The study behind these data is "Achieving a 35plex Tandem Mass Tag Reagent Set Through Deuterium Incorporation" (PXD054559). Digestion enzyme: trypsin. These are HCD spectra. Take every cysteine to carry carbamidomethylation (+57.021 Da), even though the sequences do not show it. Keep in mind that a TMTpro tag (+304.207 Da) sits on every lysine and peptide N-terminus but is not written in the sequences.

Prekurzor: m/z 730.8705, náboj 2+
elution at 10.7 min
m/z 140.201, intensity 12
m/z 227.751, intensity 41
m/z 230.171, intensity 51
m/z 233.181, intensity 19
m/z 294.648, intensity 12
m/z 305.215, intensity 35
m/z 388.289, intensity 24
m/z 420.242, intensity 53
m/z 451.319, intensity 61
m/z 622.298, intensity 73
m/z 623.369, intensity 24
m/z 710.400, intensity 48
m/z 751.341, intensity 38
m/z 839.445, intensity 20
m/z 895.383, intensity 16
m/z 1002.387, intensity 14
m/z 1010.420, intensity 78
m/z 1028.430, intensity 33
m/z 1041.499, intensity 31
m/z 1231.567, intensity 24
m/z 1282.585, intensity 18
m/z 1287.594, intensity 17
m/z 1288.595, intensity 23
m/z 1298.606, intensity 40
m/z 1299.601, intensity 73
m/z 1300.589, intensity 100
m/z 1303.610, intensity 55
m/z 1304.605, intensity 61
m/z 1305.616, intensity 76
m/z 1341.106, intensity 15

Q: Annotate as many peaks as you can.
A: 451.319 y1 +K, 623.369 y3 +GD, 710.400 y4 +S, 839.445 y5 +E, 1041.499 y7 +SD, 420.242 b1 +D, 622.298 b3 +SD, 751.341 b4 +E, 1010.420 b7 +SGD, 305.215 tag ion

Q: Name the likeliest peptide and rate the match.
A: DSDESGDK
Estimated probability: 99%
Other candidates: none

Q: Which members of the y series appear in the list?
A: y1, y3, y4, y5 and y7.

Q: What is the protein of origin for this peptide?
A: Torsin-1A-interacting protein 1 (TOR1AIP1, Q5JTV8), residues 241 to 248.